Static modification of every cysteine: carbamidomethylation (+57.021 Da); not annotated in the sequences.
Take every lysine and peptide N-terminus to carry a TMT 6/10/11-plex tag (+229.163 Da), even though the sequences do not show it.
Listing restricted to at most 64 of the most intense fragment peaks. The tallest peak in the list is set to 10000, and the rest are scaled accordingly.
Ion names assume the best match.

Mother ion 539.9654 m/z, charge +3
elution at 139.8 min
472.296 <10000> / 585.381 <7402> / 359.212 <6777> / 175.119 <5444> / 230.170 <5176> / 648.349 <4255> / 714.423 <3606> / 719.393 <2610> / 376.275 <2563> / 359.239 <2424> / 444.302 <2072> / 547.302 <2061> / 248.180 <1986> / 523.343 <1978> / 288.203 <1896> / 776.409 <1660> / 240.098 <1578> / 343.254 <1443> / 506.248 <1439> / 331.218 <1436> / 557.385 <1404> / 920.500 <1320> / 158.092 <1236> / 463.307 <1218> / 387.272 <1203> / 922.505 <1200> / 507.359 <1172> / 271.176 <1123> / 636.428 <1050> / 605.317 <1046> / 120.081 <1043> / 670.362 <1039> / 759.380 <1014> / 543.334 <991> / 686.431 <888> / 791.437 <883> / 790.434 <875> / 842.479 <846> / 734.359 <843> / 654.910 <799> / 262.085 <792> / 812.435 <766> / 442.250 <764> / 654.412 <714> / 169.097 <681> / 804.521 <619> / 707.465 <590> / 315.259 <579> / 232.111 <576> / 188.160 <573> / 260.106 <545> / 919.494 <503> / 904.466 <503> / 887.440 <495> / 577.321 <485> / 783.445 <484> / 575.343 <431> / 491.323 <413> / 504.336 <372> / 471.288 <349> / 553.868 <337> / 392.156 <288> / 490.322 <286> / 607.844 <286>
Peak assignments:
m/z 175.119: y1 +R
m/z 288.203: y2 +L
m/z 387.272: y3 +V
m/z 547.302: y4 +C
m/z 648.349: y5 +T
m/z 776.409: y6 +Q
m/z 904.466: y7 +Q
m/z 359.212: b1 +E
m/z 472.296: b2 +L
m/z 585.381: b3 +L
m/z 714.423: b4 +E
m/z 842.479: b5 +Q
m/z 158.092: y1-NH3
m/z 271.176: y2-NH3
m/z 759.380: y6-NH3
m/z 887.440: y7-NH3
m/z 331.218: a1
m/z 444.302: a2
m/z 557.385: a3
m/z 686.431: a4
m/z 232.111: internal-CV-CO
m/z 260.106: internal-CV
m/z 262.085: internal-TC
m/z 230.170: cleaved tag
Putative peptide: ELLEQQTCVLR 0.99
Modified residues: only the fixed ones
Calculated monoisotopic mass: 1616.8759 Da
Bond coverage: 10 of 10
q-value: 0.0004
Protein: Envoplakin (EVPL, Q92817)
Organism: Homo sapiens
Residues whose order the peaks leave open: none
Another precursor seems to contribute: EM[+15.9949]VELPLRHPALFK [z=4] - y1 376.275, b2 506.248, y2 523.343, b3 605.317, y3 636.428, y4 707.465, b4 734.359, y5 804.521

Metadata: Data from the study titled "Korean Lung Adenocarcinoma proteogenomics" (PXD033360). Source organism: Homo sapiens. Sample details: material: lung tissue; clinical group: never-smoker lung adenocarcinoma without EGFR or ALK alteration; extract: tryptic peptides, high-pH reversed-phase fraction, global proteome; fraction: 11. Digestion protease: trypsin. Which instrument and fragmentation? Q Exactive and HCD.